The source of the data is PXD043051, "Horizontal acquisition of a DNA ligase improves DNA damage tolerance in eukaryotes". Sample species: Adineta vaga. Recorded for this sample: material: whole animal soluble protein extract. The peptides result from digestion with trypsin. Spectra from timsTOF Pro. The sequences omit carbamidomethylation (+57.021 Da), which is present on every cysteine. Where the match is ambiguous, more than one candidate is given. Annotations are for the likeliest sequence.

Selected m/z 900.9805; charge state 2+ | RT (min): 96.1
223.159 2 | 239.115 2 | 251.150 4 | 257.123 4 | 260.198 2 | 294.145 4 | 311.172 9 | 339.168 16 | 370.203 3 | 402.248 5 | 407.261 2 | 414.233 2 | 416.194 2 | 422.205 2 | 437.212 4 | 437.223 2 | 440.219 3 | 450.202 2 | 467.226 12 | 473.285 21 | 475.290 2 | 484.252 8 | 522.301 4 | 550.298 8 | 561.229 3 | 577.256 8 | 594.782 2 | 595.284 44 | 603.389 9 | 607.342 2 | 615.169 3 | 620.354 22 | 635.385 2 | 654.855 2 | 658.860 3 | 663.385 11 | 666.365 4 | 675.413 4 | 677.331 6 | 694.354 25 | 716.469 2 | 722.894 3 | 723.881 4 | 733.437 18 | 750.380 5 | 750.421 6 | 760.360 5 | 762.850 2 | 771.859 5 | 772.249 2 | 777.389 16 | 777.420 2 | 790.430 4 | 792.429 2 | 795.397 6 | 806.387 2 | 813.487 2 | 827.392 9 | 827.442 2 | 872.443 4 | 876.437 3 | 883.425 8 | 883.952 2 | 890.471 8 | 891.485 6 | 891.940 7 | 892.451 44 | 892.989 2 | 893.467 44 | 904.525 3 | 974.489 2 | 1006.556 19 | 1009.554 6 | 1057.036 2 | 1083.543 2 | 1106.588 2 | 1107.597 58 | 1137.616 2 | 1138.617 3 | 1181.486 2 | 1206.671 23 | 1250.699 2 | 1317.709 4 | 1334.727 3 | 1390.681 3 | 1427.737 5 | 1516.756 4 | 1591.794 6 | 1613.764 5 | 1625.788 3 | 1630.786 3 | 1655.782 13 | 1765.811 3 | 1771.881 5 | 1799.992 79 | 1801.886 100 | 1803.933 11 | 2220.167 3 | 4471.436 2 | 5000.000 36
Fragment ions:
m/z 1107.597: y9
m/z 595.284: b5
m/z 893.467: y7
m/z 694.354: b6
m/z 1206.671: y10
m/z 620.354: y5
m/z 473.285: y4
m/z 1006.556: y8
m/z 733.437: y6
m/z 339.168: b3
m/z 777.389: b7-H2O
m/z 467.226: b4
m/z 311.172: a3
m/z 484.252: NIQQ internal
m/z 890.471: b8-H2O
m/z 677.331: b6-NH3
m/z 795.397: b7
m/z 402.248: y3
m/z 1317.709: y11-NH3
m/z 257.123: QQ internal
m/z 876.437: y7-NH3
m/z 658.860: y11-H2O²⁺
m/z 722.894: y12-H2O²⁺
m/z 1334.727: y11
m/z 450.202: b4-NH3
Putative peptide: (-17.03)-QNIQQVTLCIFALNR (very high, 99%)
PTMs: cyclisation to pyroglutamate on the N-terminus; Theoretical neutral mass: 1799.9352 Da; Mass error: +6.2 ppm; Matched intensity: 42%; Cleavages seen: 10 of 14; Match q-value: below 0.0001